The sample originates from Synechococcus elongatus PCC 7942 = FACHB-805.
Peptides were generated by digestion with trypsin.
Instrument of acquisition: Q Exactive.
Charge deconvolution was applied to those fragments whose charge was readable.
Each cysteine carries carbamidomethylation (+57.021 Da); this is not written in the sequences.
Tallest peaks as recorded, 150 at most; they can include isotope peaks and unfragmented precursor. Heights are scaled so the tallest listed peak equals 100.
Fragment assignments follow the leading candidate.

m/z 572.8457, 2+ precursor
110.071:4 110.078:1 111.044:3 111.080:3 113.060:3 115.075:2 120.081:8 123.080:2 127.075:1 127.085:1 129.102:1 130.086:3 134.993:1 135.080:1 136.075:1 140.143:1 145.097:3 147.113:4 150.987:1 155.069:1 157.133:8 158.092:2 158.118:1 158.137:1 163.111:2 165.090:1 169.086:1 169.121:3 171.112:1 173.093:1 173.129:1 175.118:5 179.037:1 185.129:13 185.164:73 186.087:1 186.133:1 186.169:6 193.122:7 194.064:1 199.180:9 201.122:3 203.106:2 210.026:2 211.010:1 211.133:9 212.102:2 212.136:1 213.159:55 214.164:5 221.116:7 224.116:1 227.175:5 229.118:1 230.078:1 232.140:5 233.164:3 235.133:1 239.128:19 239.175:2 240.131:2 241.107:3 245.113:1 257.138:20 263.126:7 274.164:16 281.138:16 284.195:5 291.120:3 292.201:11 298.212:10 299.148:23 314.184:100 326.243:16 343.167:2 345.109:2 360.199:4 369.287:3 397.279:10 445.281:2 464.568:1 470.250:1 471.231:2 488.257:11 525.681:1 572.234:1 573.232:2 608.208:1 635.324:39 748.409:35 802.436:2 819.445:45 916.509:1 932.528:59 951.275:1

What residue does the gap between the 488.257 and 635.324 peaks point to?
The residue matching the gap of 147.067 is phenylalanine (F), residue mass 147.068.

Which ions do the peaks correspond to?
175.118 -> y1 +R | 232.140 -> y2 +G | 360.199 -> y3 +Q | 488.257 -> y4 +Q | 635.324 -> y5 +F | 748.409 -> y6 +L | 819.445 -> y7 +A | 932.528 -> y8 +L | 213.159 -> b2 +VI | 326.243 -> b3 +L | 397.279 -> b4 +A | 158.092 -> y1-NH3 | 343.167 -> y3-NH3 | 471.231 -> y4-NH3 | 185.164 -> a2 | 369.287 -> a4 | 157.133 -> internal LA-CO | 185.129 -> internal LA | 186.087 -> internal QG | 199.180 -> internal IL-CO | 227.175 -> internal IL | 298.212 -> internal ILA | 445.281 -> internal LALF | 120.081 -> Imm-F | 158.137 -> internal LA-CO isotope | 186.133 -> internal LA isotope | 186.169 -> a2 isotope | 214.164 -> b2 isotope

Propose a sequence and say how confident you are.
1. VILALFQQGR: 99%

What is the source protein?
Cold shock protein (Synpcc7942_1911, Q31LX8), residues 563 to 572; it is shared, with other genes numbering 1.